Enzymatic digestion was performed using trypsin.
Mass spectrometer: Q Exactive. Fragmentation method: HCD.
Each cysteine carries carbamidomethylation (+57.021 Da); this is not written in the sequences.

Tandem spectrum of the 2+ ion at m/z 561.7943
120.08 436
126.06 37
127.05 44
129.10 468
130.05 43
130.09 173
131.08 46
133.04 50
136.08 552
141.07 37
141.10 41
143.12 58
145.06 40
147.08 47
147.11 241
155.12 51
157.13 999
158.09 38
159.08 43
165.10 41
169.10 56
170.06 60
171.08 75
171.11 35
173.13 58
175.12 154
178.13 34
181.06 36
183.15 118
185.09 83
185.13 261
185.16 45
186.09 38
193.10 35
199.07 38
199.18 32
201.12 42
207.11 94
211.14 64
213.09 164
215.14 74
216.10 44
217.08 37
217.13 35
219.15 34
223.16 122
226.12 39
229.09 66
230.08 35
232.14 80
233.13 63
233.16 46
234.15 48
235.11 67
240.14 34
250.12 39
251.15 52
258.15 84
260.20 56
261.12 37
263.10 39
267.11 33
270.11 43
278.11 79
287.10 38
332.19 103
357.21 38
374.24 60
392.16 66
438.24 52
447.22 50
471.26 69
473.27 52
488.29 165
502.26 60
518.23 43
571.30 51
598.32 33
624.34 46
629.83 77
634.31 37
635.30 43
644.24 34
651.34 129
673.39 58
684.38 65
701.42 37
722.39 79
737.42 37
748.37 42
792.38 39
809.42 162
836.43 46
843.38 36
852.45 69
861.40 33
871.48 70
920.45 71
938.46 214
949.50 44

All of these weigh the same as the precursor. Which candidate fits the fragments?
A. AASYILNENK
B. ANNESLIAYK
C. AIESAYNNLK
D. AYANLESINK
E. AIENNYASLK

Option C, AIESAYNNLK. b and y ions matched: 1 for A, 2 for B, 10 for C, 3 for D and 5 for E.

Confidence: 0.99
Assignments:
m/z 129.10: y1-H2O
m/z 130.09: y1-NH3
m/z 136.08: Y immonium
m/z 147.11: y1
m/z 157.13: a2
m/z 185.13: b2
m/z 260.20: y2
m/z 357.21: y3-NH3
m/z 374.24: y3
m/z 392.16: internal YNN
m/z 471.26: y4-NH3
m/z 488.29: y4
m/z 635.30: b6
m/z 651.34: y5
m/z 722.39: y6
m/z 792.38: y7-NH3
m/z 809.42: y7
m/z 920.45: y8-H2O
m/z 938.46: y8